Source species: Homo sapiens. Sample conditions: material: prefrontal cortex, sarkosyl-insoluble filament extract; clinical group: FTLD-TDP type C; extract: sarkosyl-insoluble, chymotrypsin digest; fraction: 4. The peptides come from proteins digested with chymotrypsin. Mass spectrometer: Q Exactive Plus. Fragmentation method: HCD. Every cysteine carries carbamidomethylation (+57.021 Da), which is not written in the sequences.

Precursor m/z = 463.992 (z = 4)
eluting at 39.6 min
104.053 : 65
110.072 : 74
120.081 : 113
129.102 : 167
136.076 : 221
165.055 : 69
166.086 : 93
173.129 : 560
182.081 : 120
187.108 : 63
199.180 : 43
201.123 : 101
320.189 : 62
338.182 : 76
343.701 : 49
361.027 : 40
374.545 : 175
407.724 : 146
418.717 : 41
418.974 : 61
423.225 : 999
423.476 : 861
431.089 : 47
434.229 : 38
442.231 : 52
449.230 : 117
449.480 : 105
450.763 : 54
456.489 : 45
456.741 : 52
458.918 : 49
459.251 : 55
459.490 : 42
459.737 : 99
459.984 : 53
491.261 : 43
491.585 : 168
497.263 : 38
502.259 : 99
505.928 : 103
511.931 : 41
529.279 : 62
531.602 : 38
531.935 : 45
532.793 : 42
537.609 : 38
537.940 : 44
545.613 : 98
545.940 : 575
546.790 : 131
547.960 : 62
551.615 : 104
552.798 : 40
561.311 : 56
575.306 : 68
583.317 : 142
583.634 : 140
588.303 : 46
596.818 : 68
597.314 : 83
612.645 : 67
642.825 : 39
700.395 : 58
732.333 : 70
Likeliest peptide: SLMERDRRISGVDRY
Conf.: 75%
Fragment matches:
mz,ion
182.081,y1 +Y
338.182,y2 +R
561.311,y9 2+
374.545,y9 3+
551.615,y13 3+
442.231,y14 4+ +L
201.123,b2 +SL
732.333,b6
505.928,b13 3+
552.798,y9-NH3 2+
642.825,b11-NH3 2+
173.129,a2
459.490,prec-H2O 4+
459.737,prec-NH3 4+
104.053,immonium M
136.076,immonium Y
459.984,prec-NH3 4+ iso1